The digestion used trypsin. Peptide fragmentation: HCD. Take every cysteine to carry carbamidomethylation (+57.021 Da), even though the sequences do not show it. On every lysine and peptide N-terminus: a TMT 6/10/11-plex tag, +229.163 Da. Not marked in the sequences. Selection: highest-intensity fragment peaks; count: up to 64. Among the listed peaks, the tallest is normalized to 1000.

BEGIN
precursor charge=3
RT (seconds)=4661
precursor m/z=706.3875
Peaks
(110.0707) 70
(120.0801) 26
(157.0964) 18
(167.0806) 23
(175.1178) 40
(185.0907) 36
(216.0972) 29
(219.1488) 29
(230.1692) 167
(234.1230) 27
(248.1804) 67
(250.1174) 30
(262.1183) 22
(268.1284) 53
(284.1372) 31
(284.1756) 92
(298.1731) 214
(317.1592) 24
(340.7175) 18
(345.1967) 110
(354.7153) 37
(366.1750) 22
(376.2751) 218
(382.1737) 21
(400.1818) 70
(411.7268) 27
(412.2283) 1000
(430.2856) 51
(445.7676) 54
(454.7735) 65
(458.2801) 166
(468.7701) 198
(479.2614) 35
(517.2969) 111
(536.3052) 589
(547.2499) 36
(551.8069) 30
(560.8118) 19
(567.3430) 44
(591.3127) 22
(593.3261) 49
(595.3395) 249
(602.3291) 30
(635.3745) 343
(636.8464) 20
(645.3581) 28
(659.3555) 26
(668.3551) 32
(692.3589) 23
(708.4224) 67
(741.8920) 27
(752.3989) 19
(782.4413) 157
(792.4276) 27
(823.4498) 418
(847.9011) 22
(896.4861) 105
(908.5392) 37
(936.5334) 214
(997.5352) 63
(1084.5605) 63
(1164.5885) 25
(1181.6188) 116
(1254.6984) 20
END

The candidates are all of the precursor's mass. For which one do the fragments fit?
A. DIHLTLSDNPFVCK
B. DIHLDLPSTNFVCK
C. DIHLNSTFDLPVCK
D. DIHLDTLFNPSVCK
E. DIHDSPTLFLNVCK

The answer is B.

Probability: 99%
Peak assignments: Imm-H (110.0707); Imm-F (120.0801); int. PS-CO (157.0964); int. PS-H2O (167.0806); int. PS (185.0907); int. TN (216.0972); whole tag (230.1692); int. NF-CO (234.1230); int. NF (262.1183); b3^2 (298.1731); b1 (345.1967); b4^2 (354.7153); int. HLD (366.1750); y1 (376.2751); int. PSTN (400.1818); b5^2 (412.2283); a2 (430.2856); b2 (458.2801); b6^2 (468.7701); int. IHLD (479.2614); b7^2 (517.2969); y2 (536.3052); int. PSTNF (547.2499); b8-H2O^2 (551.8069); b8^2 (560.8118); a3 (567.3430); y8^2 (591.3127); b3 (595.3395); b9-H2O^2 (602.3291); y3 (635.3745); b10-H2O^2 (659.3555); b10^2 (668.3551); b4 (708.4224); b11^2 (741.8920); y4 (782.4413); b5 (823.4498); y5 (896.4861); a6 (908.5392); b6 (936.5334); y6 (997.5352); y7 (1084.5605); y8-NH3 (1164.5885); y8 (1181.6188)